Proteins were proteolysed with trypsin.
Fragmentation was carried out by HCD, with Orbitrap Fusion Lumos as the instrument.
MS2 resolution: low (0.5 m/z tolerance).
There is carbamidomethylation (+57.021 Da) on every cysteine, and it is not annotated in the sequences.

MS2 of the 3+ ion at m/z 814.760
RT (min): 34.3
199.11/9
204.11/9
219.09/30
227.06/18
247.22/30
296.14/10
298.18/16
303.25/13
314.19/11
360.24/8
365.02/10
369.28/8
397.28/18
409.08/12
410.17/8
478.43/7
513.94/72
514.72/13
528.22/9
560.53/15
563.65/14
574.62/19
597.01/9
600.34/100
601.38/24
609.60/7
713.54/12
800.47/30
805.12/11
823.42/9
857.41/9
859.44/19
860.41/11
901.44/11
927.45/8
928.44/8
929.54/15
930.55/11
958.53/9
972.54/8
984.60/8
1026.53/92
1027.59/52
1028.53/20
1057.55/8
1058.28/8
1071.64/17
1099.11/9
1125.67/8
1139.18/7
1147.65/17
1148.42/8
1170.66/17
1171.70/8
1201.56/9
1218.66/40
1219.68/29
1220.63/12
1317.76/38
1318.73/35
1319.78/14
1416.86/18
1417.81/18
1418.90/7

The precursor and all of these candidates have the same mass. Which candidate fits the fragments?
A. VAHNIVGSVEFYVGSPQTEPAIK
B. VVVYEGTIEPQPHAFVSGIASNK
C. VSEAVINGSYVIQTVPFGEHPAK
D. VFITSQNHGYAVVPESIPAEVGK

D

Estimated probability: 0.99
Peak labels:
mz,ion
600.34,y6
1026.53,y10
513.94,y10^2+
1027.59,y10 isotope
1218.66,b11
1317.76,b12
1318.73,b12 isotope
800.47,y8
247.22,b2
1219.68,b11 isotope
601.38,y6 isotope
574.62,b10^2+
1417.81,b13 isotope
1416.86,b13
1147.65,b10
929.54,y9
563.65,y11^2+
303.25,y3
713.54,y7
930.55,y9 isotope
204.11,y2
984.60,b9
360.24,b3
927.45,b8
1125.67,y11